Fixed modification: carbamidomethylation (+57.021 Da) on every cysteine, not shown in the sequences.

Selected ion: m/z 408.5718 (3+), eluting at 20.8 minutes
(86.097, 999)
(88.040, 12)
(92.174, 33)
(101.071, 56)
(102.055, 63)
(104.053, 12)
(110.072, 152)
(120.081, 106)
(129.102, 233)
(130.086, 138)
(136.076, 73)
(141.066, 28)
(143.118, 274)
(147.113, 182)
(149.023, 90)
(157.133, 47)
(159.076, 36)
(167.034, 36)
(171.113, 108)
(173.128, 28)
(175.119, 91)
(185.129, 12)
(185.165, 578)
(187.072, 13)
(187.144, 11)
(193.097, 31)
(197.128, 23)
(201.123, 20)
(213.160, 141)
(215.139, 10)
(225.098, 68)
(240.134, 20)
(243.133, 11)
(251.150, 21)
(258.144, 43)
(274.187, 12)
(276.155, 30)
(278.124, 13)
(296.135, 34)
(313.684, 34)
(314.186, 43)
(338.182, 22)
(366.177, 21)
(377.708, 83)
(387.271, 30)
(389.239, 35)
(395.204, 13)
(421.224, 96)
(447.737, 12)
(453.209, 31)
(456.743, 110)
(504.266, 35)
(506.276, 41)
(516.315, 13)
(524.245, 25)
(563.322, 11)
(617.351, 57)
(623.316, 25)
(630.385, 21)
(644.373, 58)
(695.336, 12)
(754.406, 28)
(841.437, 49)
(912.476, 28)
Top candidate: VIVASHIDLEK, 99%
PTMs: none; Theoretical neutral mass: 1222.6921 Da; Mass error: +1.2 ppm; Bond coverage: 9 of 10; Protein: Sigma-54 interacting regulatory protein (VSAL_I0567, B6EMX3); Protein positions: 274-284; Precursor neutral mass: 1222.694 Da
What each peak is:
147.11,y1
276.16,y2
389.24,y3
504.27,y4
617.35,y5
754.41,y6
377.71,y6(2+)
841.44,y7
421.22,y7(2+)
912.48,y8
456.74,y8(2+)
506.28,y9(2+)
213.16,b2
129.10,y1-H2O
130.09,y1-NH3
258.14,y2-H2O
447.74,y8-H2O(2+)
185.17,a2
141.07,internal-AS-H2O
143.12,internal-VA-CO
159.08,internal-AS
171.11,internal-VA
215.14,internal-LE-CO
225.10,internal-SH
243.13,internal-LE
251.15,internal-HI
278.12,internal-ASH-H2O
296.14,internal-ASH
338.18,internal-SHI
366.18,internal-HID
395.20,internal-VASH
453.21,internal-SHID
86.10,imm(L/I)
88.04,imm(D)
102.06,imm(E)
110.07,imm(H)

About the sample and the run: Sample from Aliivibrio salmonicida LFI1238. The peptides result from digestion with trypsin. Note that the data were acquired on Q Exactive with HCD fragmentation.